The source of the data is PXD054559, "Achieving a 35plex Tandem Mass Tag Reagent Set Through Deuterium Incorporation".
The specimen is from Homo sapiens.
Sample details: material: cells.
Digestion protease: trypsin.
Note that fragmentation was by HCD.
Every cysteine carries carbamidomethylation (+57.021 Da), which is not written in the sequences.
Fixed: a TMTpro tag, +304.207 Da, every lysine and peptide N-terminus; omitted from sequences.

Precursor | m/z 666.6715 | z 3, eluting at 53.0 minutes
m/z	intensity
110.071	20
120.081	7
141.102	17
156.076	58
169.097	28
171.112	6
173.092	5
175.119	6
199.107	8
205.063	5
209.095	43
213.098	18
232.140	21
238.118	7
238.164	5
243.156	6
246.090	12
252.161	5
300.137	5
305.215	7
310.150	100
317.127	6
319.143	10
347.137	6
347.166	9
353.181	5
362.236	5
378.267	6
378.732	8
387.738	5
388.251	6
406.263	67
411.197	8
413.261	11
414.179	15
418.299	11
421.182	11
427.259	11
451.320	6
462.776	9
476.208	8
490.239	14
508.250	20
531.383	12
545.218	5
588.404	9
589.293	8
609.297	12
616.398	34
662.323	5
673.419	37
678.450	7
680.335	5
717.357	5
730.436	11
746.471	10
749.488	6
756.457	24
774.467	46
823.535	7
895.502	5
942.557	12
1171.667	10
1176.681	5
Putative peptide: TPIGTPAMNMATPTPGH - 0.99
Modifications: only the fixed ones | Chemical formula: C80[13C]7H141N21[15N]2O26S2 | Monoisotopic mass: 1997.0035 Da | Precursor mass error: -5.4 ppm | Intensity explained: 68% | Backbone bonds with an ion: 12 of 16 | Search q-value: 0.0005 | Protein: Splicing factor 3B subunit 1 (SF3B1, O75533) | Measured neutral mass: 1996.993 Da | Termini: one end was not made by the enzyme | Residues whose order the peaks leave open: P2-I3, P6-A7, M8-M10
Fragment assignments:
y1 156.076
y2 213.098
y3 310.150
y4 411.197
y5 508.250
y6 609.297
y7 680.335
b1 406.263
b3 616.398
b4 673.419
b5 774.467
b7 942.557
y5-H2O 490.239
y7-H2O 662.323
b5-H2O 756.457
a1 378.267
a3 588.404
a5 746.471
internal PA-CO 141.102
internal PA 169.097
internal IG 171.112
internal AT 173.092
internal TP 199.107
internal MN 246.090
internal PAM 300.137
internal AMN 317.127
internal PTPG 353.181
internal PAMN 414.179
internal PAMNM 545.218
immonium H 110.071
cleaved tag 305.215